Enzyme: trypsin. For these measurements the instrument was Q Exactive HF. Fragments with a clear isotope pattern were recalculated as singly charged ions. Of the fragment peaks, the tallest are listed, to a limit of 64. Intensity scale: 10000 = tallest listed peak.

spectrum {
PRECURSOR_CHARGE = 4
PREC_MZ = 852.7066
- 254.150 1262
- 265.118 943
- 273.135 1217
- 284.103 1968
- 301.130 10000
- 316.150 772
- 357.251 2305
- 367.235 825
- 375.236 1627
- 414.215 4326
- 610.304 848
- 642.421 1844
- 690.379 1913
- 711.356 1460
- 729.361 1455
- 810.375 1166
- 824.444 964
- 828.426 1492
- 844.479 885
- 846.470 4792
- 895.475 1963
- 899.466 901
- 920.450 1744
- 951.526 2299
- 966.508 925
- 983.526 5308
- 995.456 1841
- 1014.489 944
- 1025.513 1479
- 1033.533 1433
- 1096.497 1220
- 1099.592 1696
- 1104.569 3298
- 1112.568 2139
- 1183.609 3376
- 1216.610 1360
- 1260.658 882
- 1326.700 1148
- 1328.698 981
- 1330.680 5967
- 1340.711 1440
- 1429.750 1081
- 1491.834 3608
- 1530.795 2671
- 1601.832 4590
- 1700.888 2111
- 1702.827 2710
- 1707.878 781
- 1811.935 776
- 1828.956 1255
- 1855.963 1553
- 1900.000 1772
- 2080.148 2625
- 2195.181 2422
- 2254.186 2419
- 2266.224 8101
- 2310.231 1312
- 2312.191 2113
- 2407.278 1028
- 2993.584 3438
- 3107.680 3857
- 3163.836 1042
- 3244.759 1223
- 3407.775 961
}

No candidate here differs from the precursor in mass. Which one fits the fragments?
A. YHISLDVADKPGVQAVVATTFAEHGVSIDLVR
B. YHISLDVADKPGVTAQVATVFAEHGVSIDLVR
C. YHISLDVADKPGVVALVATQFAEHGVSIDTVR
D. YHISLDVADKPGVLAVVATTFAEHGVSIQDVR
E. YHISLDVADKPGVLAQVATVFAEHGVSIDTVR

E, sequence YHISLDVADKPGVLAQVATVFAEHGVSIDTVR. Totals of matched b and y ions: 10 for A, 10 for B, 16 for C, 12 for D and 22 for E.

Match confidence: 99%
Peak annotations:
375.236,y3
690.379,y6
846.470,y8
983.526,y9
1112.568,y10
1183.609,y11
1330.680,y12
1429.750,y13
1530.795,y14
1601.832,y15
1700.888,y16
1828.956,y17
1900.000,y18
2266.224,y22
3107.680,y30
3244.759,y31
301.130,b2
414.215,b3
729.361,b6
828.426,b7
899.466,b8
1014.489,b9
966.508,y9-17
1811.935,y17-17
895.475,b17-17^2
2407.278,b23-18
273.135,a2
254.150,int(PGV)
316.150,int(SLD)
367.235,int(PGVL)